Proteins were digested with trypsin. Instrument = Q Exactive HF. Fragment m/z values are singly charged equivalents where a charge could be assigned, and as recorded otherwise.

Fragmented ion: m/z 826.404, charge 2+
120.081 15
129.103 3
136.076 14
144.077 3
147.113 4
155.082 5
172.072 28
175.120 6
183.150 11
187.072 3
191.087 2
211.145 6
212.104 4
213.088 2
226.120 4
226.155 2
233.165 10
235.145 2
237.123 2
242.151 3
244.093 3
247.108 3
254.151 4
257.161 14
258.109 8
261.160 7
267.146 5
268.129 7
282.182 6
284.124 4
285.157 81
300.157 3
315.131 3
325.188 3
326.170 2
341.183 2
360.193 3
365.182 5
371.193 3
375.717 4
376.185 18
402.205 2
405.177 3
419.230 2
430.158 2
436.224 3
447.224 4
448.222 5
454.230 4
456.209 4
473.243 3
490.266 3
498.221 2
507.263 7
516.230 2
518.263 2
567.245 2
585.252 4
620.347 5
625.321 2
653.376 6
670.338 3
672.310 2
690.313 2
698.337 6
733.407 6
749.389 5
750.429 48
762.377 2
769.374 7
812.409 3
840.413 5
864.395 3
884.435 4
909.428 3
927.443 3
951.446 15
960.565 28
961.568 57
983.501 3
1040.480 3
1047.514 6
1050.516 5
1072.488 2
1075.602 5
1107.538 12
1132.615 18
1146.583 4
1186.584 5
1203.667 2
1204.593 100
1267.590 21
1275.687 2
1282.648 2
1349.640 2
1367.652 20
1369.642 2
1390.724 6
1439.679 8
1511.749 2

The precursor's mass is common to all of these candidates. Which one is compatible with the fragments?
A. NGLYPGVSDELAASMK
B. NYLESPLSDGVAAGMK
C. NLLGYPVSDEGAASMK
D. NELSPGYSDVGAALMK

Answer: A (NGLYPGVSDELAASMK). The b and y ion matches total 14 for A, 2 for B, 5 for C and 3 for D.

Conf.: confident, 99%
Explained peaks: 147.113 y1 | 365.182 y3 | 436.224 y4 | 507.263 y5 | 620.347 y6 | 749.389 y7 | 951.446 y9 | 1050.516 y10 | 1107.538 y11 | 1204.593 y12 | 1367.652 y13 | 172.072 b2 | 285.157 b3 | 448.222 b4 | 129.103 y1-H2O | 1186.584 y12-H2O | 1349.640 y13-H2O | 267.146 b3-H2O | 268.129 b3-NH3 | 144.077 a2 | 257.161 a3 | 155.082 int. PG | 254.151 int. PGV | 341.183 int. PGVS | 456.209 int. PGVSD | 585.252 int. PGVSDE | 136.076 Imm-Y